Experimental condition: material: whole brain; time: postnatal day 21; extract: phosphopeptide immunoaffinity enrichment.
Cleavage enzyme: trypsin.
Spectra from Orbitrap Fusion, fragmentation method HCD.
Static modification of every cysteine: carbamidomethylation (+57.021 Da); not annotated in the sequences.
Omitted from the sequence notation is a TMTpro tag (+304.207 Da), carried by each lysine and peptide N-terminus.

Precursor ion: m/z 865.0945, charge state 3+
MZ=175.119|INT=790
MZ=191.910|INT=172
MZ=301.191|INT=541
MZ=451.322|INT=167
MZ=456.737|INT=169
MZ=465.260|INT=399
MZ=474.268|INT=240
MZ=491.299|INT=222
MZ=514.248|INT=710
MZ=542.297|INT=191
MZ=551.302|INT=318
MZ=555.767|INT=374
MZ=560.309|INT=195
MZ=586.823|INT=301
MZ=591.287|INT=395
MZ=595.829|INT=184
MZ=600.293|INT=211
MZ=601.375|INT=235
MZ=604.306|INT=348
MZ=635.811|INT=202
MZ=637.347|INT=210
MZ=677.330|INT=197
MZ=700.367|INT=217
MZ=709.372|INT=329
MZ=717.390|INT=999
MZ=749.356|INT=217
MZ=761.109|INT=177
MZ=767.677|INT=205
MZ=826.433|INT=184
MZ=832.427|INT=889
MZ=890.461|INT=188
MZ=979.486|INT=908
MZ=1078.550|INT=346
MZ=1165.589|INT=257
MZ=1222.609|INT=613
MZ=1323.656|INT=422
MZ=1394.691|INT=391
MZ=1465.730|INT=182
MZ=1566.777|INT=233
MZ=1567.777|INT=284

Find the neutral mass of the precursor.
2592.262 Da, which is the difference m/z − 1.00728 multiplied by 3.

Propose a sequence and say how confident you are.
RGT[+79.9663]GGVDTAATGSVFDISNLDR (99%)

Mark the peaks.
y_1 = 175.12 | b_3-H3PO4++ = 301.19 | b_6++ = 456.74 | b_7-H3PO4++ = 465.26 | b_7++ = 514.25 | b_9-H3PO4++ = 551.30 | b_8-H2O++ = 555.77 | b_10-H3PO4++ = 586.82 | b_9-H2O++ = 591.29 | b_9++ = 600.29 | b_3-H3PO4 = 601.38 | y_5 = 604.31 | b_10++ = 635.81 | b_11-H3PO4++ = 637.35 | b_11-H2O++ = 677.33 | y_6-NH3 = 700.37 | b_13-H3PO4++ = 709.37 | y_6 = 717.39 | b_13-H2O++ = 749.36 | y_8 = 979.49 | y_9 = 1078.55 | y_10 = 1165.59 | y_11 = 1222.61 | y_12 = 1323.66 | y_13 = 1394.69 | y_14 = 1465.73 | y_15 = 1566.78 | y_15 iso1 = 1567.78